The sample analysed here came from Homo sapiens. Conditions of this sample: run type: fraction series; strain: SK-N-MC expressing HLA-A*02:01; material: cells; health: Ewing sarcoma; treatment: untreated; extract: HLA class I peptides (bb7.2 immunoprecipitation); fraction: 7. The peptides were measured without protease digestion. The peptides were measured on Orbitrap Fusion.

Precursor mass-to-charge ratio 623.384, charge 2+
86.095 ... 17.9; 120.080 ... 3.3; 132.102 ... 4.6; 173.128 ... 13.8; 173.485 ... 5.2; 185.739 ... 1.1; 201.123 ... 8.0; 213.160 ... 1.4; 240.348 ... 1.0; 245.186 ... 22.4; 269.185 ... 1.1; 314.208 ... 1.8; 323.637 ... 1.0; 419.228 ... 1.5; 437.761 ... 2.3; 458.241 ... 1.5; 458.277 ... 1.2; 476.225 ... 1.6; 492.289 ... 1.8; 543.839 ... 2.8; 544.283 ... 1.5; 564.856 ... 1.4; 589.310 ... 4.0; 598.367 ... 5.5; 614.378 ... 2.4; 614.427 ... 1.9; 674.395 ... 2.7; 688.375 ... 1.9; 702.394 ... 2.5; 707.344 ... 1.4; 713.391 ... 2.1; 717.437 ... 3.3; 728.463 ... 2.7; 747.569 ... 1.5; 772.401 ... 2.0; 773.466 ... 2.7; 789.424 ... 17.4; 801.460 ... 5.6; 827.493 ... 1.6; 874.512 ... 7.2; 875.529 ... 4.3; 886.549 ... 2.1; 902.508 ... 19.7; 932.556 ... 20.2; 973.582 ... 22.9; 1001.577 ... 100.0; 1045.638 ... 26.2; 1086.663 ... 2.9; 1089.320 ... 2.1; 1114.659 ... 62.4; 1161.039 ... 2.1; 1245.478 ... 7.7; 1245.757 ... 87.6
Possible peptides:
1. SLLGFRDLVLL - 0.99
Modified residues: none; Calculated mass: 1244.7493 Da; Bond coverage: 9 of 10; Order taken from the database: S1-L2
Assignments: 1001.577: b9, 1245.757: prec, 1114.659: b10, 1045.638: y9, 973.582: a9, 245.186: y2, 932.556: y8, 902.508: b8, 86.095: Imm-L/I, 789.424: b7, 173.128: a2, 201.123: b2, 874.512: a8, 132.102: y1, 875.529: y7, 120.080: Imm-F, 1086.663: a10, 728.463: y6, 674.395: b6, 614.378: prec-H2O^2+, 772.401: b7-NH3, 492.289: b9-H2O^2+, 314.208: b3, 476.225: internal GFRD, 213.160: internal LV